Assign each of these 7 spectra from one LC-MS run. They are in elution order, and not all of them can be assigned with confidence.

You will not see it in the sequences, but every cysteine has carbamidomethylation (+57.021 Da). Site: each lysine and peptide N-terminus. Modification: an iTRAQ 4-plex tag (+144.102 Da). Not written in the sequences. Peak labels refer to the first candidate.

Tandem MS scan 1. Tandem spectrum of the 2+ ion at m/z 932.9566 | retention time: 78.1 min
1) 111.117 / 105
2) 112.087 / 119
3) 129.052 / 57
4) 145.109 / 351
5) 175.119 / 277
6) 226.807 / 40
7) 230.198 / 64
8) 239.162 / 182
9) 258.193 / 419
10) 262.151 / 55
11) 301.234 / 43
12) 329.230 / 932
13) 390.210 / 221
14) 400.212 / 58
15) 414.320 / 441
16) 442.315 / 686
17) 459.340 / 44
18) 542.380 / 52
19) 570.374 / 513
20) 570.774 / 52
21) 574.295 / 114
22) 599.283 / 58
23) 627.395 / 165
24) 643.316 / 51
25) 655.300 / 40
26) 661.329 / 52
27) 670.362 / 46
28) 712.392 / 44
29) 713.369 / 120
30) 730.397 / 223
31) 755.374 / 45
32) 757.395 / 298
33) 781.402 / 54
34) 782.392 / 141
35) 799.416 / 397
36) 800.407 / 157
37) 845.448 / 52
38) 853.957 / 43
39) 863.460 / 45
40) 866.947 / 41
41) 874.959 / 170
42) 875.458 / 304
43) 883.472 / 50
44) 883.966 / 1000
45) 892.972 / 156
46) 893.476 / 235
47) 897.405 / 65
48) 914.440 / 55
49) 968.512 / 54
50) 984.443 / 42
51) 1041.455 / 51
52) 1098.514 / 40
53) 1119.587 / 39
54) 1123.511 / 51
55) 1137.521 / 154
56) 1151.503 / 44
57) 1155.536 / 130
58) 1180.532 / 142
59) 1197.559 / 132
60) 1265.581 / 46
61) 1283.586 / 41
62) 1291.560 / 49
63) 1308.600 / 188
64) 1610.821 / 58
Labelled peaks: 112.09 imm(R-NH3), 145.11 intact tag, 175.12 y1, 230.20 a1, 258.19 b1, 262.15 y2, 301.23 a2, 329.23 b2, 390.21 y3, 400.21 y7-H3PO4²⁺, 414.32 a3, 442.32 b3, 542.38 a4, 570.37 b4, 570.77 y10-H3PO4²⁺, 599.28 y11-H3PO4²⁺, 627.40 b5, 712.39 y6-H2O, 713.37 y6-NH3, 730.40 y6, 755.37 y14-H3PO4²⁺, 799.42 y7-H3PO4, 883.97 prec-H3PO4²⁺, 914.44 y8-H3PO4, 968.51 b8, 1197.56 y11-H3PO4
Assignment: LAIQGPEDS[+79.9663]PSRQSR (99%)
Modified residues: phosphorylation on S9 | Elemental formula: C71[13C]3H126N24[15N]O29P | Cleavages seen: 10 of 14 | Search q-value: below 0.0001 | Taxon: Mus musculus | Observed mass: 1863.899 Da

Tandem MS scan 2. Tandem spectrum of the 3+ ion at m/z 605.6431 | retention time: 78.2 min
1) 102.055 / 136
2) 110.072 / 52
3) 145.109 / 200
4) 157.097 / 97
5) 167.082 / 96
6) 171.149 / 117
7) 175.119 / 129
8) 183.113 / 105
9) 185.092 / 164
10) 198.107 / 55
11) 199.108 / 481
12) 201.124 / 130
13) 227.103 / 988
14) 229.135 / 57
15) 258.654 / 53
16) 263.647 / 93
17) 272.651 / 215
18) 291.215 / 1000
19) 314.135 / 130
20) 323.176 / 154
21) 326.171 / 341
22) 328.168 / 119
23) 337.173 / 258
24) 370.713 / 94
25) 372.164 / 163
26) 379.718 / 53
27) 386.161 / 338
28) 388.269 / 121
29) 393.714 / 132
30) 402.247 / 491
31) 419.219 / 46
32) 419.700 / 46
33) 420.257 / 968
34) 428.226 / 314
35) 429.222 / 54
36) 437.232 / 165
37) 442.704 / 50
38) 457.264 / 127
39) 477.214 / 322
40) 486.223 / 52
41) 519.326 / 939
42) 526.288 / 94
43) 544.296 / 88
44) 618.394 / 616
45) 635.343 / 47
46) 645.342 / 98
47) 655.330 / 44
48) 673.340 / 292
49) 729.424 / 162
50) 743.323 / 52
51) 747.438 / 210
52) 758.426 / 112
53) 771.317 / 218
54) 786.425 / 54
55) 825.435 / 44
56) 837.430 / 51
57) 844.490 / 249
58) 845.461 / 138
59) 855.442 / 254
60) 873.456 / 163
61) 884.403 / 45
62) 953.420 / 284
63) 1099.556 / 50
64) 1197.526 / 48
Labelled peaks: 102.06 imm(E), 145.11 intact tag, 157.10 int. SP-CO, 167.08 int. SP-H2O, 183.11 int. LS-H2O, 185.09 int. SP, 199.11 int. PE-CO, 201.12 int. LS, 227.10 int. PE, 229.14 b3-H3PO4²⁺, 272.65 b4-H3PO4²⁺, 291.22 y1, 314.14 int. SPE, 326.17 int. PEV, 337.17 b5-H3PO4²⁺, 386.16 b5²⁺, 393.71 b6-H3PO4²⁺, 402.25 y2-H2O, 420.26 y2, 437.23 b7-H3PO4²⁺, 442.70 b6²⁺, 457.26 b3-H3PO4, 477.21 b7-H2O²⁺, 486.22 b7²⁺, 519.33 y3, 544.30 b4-H3PO4, 618.39 y4, 673.34 b5-H3PO4, 729.42 y5-H2O, 743.32 a5, 747.44 y5, 771.32 b5, 786.43 b6-H3PO4, 844.49 y6, 873.46 b7-H3PO4, 884.40 b6, 953.42 b7-H2O, 1099.56 b9-H3PO4, 1197.53 b9
Assignment: RSS[+79.9663]SELSPEVVEK (65%) / RS[+79.9663]SSELSPEVVEK (30%)
The doubt is over which residue is modified.
Taxon: Mus musculus | Observed mass: 1813.907 Da

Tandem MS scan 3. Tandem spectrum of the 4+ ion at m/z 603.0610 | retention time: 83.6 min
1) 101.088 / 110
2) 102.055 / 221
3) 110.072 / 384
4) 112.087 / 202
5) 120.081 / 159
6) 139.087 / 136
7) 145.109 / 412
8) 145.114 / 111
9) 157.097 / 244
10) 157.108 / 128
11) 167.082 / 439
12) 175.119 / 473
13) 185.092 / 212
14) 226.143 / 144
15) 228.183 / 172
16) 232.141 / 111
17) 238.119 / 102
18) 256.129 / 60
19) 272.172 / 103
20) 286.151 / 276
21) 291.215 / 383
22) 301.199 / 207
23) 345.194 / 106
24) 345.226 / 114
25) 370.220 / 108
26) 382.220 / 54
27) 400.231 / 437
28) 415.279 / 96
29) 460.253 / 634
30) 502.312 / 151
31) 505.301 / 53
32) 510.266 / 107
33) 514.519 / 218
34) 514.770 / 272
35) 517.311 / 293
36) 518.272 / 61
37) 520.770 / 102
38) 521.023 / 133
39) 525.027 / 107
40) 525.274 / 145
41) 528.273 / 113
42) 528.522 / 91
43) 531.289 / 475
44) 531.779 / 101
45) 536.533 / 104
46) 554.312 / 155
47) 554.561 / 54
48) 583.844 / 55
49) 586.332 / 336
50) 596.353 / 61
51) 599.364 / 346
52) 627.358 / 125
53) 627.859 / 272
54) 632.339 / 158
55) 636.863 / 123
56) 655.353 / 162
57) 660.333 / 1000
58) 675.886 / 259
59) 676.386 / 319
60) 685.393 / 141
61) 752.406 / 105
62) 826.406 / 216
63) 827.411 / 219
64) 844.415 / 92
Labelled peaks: 102.06 imm(E), 145.11 intact tag, 232.14 b1, 238.12 int. PSA-H2O, 256.13 int. PSA, 291.22 y1, 345.23 b2, 415.28 int. AAK, 460.25 b3, 502.31 int. SAAK, 517.31 y3, 531.29 b4, 586.33 y4-H3PO4, 599.36 int. PSAAK, 632.34 a5, 660.33 b5, 826.41 b7-H2O, 827.41 b7-H2O iso1, 844.42 b7
Assignment: SLDAEPSVPSAAKPSS[+79.9663]PEK (80%) / SLDAEPSVPSAAKPS[+79.9663]SPEK (10%) / SLDAEPSVPS[+79.9663]AAKPSSPEK (5%)
The doubt is over which residue is modified.
Taxon: Mus musculus | Observed mass: 2408.215 Da

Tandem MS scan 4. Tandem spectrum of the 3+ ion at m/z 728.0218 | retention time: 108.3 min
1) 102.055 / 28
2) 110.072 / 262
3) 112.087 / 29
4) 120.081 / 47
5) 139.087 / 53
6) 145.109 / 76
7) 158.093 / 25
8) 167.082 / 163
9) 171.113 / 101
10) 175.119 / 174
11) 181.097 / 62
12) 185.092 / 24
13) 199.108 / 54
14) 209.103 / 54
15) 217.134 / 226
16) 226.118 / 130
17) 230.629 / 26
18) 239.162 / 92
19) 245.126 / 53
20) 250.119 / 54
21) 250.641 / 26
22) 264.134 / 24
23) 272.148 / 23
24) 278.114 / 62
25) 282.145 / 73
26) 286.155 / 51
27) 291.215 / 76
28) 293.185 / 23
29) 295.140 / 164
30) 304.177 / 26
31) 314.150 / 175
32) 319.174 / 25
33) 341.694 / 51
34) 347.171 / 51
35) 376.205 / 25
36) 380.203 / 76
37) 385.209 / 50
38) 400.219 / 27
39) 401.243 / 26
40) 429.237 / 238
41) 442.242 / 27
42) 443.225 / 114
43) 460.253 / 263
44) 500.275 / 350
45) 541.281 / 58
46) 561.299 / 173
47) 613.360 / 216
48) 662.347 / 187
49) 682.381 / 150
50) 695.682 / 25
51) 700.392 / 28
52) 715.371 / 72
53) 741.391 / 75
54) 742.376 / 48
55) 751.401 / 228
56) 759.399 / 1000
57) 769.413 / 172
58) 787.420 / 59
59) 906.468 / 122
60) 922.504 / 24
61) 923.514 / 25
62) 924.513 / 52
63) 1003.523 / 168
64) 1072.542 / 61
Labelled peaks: 110.07 imm(H), 112.09 imm(R-NH3), 120.08 imm(F), 145.11 intact tag, 158.09 y1-NH3, 167.08 int. SP-H2O, 171.11 int. PT-CO, 175.12 y1, 181.10 int. PT-H2O, 185.09 int. SP, 199.11 int. PT, 209.10 int. HA, 226.12 int. PQ, 230.63 y4²⁺, 245.13 y2-NH3, 250.64 b3²⁺, 272.15 y5-H2O²⁺, 341.69 b5-H2O²⁺, 380.20 y7²⁺, 385.21 b6-H2O²⁺, 401.24 a2, 429.24 b2, 442.24 y4-H2O, 443.23 y4-NH3, 460.25 y4, 500.28 b3, 541.28 b9-H3PO4²⁺, 561.30 y5, 613.36 b4, 662.35 y6, 682.38 b5-H2O, 700.39 b5, 741.39 y7-H2O, 742.38 y7-NH3, 759.40 y7, 769.41 b6-H2O, 787.42 b6, 906.47 y8, 1003.52 y9, 1072.54 y10-H3PO4
Assignment: FHALSSPQS[+79.9663]PFPTTPTSR (85%) / FHALSS[+79.9663]PQSPFPTTPTSR (10%)
The doubt is over which residue is modified.
Modified residues: phosphorylation on S9 | Elemental formula: C92[13C]3H145N25[15N]O31P | Cleavages seen: 12 of 17 | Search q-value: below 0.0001 | Taxon: Mus musculus | Observed mass: 2181.044 Da

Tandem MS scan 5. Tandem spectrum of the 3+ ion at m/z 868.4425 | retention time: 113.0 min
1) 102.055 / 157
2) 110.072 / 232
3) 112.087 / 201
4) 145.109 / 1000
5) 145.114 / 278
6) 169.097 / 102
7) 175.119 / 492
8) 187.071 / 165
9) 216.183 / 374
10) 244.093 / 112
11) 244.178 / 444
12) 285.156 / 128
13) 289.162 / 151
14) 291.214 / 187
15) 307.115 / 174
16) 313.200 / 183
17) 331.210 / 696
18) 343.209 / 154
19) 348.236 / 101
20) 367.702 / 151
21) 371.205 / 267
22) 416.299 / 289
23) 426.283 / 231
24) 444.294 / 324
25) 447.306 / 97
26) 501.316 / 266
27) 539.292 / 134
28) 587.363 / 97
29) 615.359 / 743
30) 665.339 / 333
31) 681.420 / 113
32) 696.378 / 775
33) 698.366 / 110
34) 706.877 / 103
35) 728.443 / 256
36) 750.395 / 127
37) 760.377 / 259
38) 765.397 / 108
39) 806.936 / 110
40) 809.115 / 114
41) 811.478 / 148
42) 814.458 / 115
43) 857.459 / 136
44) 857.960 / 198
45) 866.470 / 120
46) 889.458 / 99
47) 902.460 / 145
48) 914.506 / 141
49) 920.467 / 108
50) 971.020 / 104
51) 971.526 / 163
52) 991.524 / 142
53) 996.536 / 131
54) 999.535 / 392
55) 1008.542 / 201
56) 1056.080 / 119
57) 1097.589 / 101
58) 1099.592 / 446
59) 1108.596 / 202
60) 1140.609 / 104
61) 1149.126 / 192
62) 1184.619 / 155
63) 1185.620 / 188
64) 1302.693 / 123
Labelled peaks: 110.07 imm(H), 112.09 imm(R-NH3), 145.11 intact tag, 175.12 y1, 216.18 a1, 244.18 b1, 285.16 int. IGN, 289.16 y2, 313.20 b2-H2O, 331.21 b2, 343.21 int. VSR, 416.30 a3, 426.28 b3-H2O, 444.29 b3, 501.32 b4, 587.36 a5, 615.36 b5, 696.38 y6-CH4SO, 728.44 b6, 760.38 y6, 811.48 b7-H2O, 889.46 y16-H3PO4²⁺
Assignment: VSIGNITLSPAVSRHS[+79.9663]PVQM[+15.9949]NR (45%) / VSIGNITLS[+79.9663]PAVSRHSPVQM[+15.9949]NR (20%) / VSIGNIT[+79.9663]LSPAVSRHSPVQM[+15.9949]NR (15%) / VSIGNITLSPAVS[+79.9663]RHSPVQM[+15.9949]NR (10%)
The doubt is over which residue is modified.
Taxon: Mus musculus | Observed mass: 2602.306 Da

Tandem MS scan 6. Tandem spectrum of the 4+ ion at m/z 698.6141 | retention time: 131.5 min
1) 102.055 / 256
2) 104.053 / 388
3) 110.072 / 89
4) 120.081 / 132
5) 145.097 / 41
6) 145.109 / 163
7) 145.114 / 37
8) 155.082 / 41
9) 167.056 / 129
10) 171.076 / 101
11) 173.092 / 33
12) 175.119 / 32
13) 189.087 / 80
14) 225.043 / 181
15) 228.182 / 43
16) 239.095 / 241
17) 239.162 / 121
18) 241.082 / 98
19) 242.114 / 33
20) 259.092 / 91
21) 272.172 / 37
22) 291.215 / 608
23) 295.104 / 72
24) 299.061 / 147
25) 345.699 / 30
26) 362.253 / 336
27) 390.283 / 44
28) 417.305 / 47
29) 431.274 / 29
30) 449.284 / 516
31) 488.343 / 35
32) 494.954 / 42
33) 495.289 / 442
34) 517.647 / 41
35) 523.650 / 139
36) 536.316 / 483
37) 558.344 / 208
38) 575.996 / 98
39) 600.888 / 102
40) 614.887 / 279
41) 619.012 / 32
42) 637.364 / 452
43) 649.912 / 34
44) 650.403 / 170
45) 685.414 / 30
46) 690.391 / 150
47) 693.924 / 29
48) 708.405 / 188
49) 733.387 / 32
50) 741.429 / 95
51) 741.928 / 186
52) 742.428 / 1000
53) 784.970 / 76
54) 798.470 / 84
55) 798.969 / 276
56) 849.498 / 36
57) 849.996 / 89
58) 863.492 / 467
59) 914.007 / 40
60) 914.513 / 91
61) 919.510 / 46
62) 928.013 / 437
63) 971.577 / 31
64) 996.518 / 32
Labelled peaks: 102.06 imm(E), 104.05 imm(M), 145.10 int. AT-CO, 145.11 intact tag, 155.08 int. AT-H2O, 171.08 int. TS-H2O, 173.09 int. AT, 189.09 int. TS, 241.08 int. EE-H2O, 259.09 int. EE, 291.22 y1, 345.70 y6-H2O²⁺, 362.25 y2, 417.31 b1, 431.27 y3-H2O, 449.28 y3, 488.34 b2, 536.32 y4, 558.34 b6²⁺, 614.89 b7²⁺, 637.36 y5, 650.40 b8²⁺, 690.39 y6-H2O, 708.41 y6, 741.43 int. PKEEL, 742.43 b10-H3PO4²⁺, 798.97 b11-H3PO4²⁺, 863.49 b12-H3PO4²⁺, 928.01 b13-H3PO4²⁺
Assignment: KAPKEELAS[+79.9663]DLEEMATSSAK (99%)
Modified residues: phosphorylation on S9 | Elemental formula: C105[13C]12H200N27[15N]4O42PS | Cleavages seen: 11 of 19 | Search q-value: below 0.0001 | Taxon: Mus musculus | Observed mass: 2790.427 Da

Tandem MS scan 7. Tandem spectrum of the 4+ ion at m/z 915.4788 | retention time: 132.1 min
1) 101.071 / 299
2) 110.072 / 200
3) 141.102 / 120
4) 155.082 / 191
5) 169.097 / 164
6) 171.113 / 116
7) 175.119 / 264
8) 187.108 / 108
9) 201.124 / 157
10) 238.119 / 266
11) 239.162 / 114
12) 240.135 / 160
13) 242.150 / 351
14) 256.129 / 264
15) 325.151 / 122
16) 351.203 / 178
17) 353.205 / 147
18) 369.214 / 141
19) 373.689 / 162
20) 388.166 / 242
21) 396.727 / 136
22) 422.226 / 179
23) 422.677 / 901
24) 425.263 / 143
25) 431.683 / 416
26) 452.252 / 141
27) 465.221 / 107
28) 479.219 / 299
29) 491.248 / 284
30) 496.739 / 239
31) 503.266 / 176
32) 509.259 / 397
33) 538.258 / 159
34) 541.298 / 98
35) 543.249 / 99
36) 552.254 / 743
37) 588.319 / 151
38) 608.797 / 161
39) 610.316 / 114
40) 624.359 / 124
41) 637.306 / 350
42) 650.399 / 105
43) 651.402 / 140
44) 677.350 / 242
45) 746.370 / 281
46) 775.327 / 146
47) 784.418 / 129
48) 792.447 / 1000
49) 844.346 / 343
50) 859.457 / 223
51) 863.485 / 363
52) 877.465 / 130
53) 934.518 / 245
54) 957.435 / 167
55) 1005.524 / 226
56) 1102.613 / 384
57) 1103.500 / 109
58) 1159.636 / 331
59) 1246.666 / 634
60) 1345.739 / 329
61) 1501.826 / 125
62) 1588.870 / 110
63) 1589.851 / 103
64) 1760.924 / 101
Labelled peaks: 101.07 imm(Q), 110.07 imm(H), 141.10 int. PA-CO, 155.08 int. PG, 169.10 int. PA, 171.11 int. LG, 175.12 y1, 187.11 int. VS, 201.12 int. SL, 238.12 int. SPA-H2O, 240.14 int. PAA, 242.15 int. LQ, 256.13 int. SPA, 353.21 b2, 369.21 int. PASL, 388.17 b6²⁺, 396.73 y7²⁺, 422.23 b3-H3PO4, 422.68 b7-H2O²⁺, 425.26 y3, 431.68 b7²⁺, 479.22 b8-H2O²⁺, 503.27 b9-H3PO4²⁺, 509.26 b4-H3PO4, 541.30 int. PGTLTA, 543.25 b9-H2O²⁺, 552.25 b9²⁺, 588.32 b11-H3PO4²⁺, 608.80 b10²⁺, 624.36 y5, 637.31 b11²⁺, 677.35 b6-H3PO4, 775.33 b6, 792.45 y7, 844.35 b7-H2O, 863.49 y8, 877.47 b8-H3PO4, 934.52 y9, 957.44 b8-H2O, 1005.52 b9-H3PO4, 1102.61 y11, 1103.50 b9, 1159.64 y12, 1246.67 y13, 1345.74 y14, 1501.83 y16, 1588.87 y17
Assignment: AHS[+79.9663]SPASLQLGAVSPGTLTASGVVSGPAAAPAAQHLR (50%) / AHSS[+79.9663]PASLQLGAVSPGTLTASGVVSGPAAAPAAQHLR (45%)
The doubt is over which residue is modified.
Taxon: Mus musculus | Observed mass: 3657.886 Da

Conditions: Species of origin: Mus musculus. Experimental condition: material: primary astrocytes; extract: singly phosphorylated peptides; fraction: 2. Digestion was done with trypsin. Acquisition instrument: Q Exactive.